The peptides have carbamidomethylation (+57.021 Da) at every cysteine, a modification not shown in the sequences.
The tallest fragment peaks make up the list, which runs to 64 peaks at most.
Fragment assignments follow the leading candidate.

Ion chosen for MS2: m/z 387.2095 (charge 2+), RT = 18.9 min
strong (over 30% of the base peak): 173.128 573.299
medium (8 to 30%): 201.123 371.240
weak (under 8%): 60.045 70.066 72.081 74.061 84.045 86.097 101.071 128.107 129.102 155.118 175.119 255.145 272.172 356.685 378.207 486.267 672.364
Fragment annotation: y(1) at 175.119 | y(2) at 272.172 | y(3) at 371.240 | y(4) at 486.267 | y(5) at 573.299 | y(6) at 672.364 | b(2) at 201.123 | y(2)-NH3 at 255.145 | a(1) at 74.061 | a(2) at 173.128 | precursor-H2O 2+ at 378.207 | Imm-S at 60.045 | Imm-P at 70.066 | Imm-V at 72.081
Match: TVSDVPR [99%]
Chemical formula: C32H56N10O12
Theoretical neutral mass: 772.4079 Da
Precursor mass error: -4.5 ppm
Backbone bonds with an ion: 6 of 6
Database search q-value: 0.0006
Species: Homo sapiens

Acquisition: This one is from Homo sapiens. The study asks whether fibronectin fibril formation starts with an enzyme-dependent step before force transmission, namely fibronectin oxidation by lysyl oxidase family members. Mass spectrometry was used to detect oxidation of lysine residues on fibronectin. The protease used was trypsin. The fragmentation method was HCD.